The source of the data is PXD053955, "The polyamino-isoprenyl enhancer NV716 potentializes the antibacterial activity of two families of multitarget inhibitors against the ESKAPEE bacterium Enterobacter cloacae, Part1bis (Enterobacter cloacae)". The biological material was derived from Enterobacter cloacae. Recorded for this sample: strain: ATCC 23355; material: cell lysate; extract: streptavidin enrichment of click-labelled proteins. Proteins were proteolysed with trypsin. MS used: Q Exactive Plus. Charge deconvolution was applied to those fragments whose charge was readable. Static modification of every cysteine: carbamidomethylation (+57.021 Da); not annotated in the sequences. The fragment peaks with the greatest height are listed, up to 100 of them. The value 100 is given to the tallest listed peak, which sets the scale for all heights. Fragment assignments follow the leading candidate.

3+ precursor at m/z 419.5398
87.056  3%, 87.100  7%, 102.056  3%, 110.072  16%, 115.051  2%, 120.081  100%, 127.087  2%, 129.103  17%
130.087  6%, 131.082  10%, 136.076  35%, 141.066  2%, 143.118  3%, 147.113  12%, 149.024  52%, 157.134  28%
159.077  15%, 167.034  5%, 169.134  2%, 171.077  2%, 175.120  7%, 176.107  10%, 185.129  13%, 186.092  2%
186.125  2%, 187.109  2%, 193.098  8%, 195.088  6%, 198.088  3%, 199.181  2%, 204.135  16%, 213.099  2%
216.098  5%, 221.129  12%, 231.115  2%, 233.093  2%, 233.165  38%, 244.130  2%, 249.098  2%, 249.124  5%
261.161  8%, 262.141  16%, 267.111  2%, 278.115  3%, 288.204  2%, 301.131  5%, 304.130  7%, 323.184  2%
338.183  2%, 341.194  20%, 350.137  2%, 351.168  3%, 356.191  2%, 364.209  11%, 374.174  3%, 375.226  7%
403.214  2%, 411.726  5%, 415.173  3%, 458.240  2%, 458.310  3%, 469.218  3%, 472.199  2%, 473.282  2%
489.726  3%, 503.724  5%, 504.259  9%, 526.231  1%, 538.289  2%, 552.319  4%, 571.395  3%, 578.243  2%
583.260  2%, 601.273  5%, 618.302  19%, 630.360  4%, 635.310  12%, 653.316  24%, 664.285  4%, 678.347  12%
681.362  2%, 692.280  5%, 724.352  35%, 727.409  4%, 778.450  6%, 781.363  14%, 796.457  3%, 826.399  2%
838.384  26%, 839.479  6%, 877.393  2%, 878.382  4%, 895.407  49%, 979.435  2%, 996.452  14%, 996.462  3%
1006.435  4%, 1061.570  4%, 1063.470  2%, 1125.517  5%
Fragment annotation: 147.113 is y1 +K, 204.135 is y2 +G, 341.194 is y3 +H, 504.259 is y4 +Y, 618.302 is y5 +N, 781.363 is y6 +Y, 838.384 is y7 +G, 895.407 is y8 +G, 996.452 is y9 +T, 261.161 is b2 +LF, 129.103 is y1-18, 130.087 is y1-17, 186.125 is y2-18, 187.109 is y2-17, 323.184 is y3-18, 601.273 is y5-17, 878.382 is y8-17, 979.435 is y9-17, 489.726 is y9-18(2+), 1125.517 is y10-18, 458.240 is b5-18, 233.165 is a2, 115.051 is int GG, 131.082 is int TG-28, 141.066 is int TG-18, 159.077 is int TG, 195.088 is int HG, 198.088 is int TGG-18, 216.098 is int TGG, 221.129 is int FT-28, 231.115 is int FT-18, 249.124 is int FT, 278.115 is int YN, 301.131 is int YH, 415.173 is int NYH, 87.056 is immonium N, 110.072 is immonium H, 120.081 is immonium F, 136.076 is immonium Y
Match: LFTGGYNYHGK (confidence 99%)
Modifications: none; Error: -0.8 ppm; Matched intensity: 57%; Backbone bonds with an ion: 9 of 10; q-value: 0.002; Precursor neutral mass: 1255.598 Da; Specificity: one end was not made by the enzyme; Stretches of unproven order: L1-F2